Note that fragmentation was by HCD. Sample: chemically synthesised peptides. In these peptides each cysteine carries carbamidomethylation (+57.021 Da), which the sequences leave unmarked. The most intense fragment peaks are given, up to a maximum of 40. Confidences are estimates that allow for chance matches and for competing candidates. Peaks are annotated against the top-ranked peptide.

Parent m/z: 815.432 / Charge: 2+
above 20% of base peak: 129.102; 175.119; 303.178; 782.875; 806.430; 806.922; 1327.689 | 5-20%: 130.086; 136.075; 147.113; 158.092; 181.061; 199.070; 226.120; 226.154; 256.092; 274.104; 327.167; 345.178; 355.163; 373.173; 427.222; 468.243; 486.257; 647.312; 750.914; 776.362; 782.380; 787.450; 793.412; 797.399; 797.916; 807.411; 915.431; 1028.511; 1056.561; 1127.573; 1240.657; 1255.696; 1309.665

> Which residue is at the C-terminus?
Arginine (R).

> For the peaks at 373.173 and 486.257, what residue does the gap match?
It works out to 113.084, which fits leucine or isoleucine (L/I) (residue mass 113.084).

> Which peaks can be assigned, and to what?
* 158.092 = y1-NH3
* 175.119 = y1
* 199.070 = b2-H2O
* 256.092 = b3-H2O
* 274.104 = b3
* 303.178 = y3
* 345.178 = a4
* 355.163 = b4-H2O
* 373.173 = b4
* 468.243 = b5-H2O
* 486.257 = b5
* 647.312 = y6
* 750.914 = y14^2
* 776.362 = y7
* 806.430 = precursor-H2O^2
* 806.922 = precursor-NH3^2
* 915.431 = y8-NH3
* 1028.511 = y9-NH3
* 1127.573 = y10-NH3
* 1240.657 = y11-NH3
* 1309.665 = b12-H2O
* 1327.689 = b12

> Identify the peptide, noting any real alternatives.
ESGVLVLREQTDAGR
ID confidence: 0.99
Also possible: -